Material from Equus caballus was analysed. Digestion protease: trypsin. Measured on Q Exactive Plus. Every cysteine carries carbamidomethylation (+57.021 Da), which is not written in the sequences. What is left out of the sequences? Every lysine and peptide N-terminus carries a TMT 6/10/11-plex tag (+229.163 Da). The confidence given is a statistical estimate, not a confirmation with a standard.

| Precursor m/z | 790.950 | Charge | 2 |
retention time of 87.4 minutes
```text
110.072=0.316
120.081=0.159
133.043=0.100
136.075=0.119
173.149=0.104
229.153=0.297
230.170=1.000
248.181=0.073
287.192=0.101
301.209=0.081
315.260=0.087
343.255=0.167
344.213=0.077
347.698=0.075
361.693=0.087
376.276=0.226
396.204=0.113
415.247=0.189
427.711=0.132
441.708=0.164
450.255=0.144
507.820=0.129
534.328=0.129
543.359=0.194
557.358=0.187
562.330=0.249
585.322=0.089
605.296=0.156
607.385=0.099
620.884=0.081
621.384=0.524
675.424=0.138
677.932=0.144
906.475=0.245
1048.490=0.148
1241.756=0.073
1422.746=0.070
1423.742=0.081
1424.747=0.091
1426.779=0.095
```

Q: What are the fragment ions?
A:
- imm Y, 136.075
- intact tag, 230.170
- b1, 287.192
- y1, 376.276
- b2, 450.255
- y4, 675.424
- b6, 906.475

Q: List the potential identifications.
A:
#1 GYLLDDIGEK: confident

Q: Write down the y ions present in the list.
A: y1 and y4.

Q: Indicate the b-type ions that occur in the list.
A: b1, b2 and b6.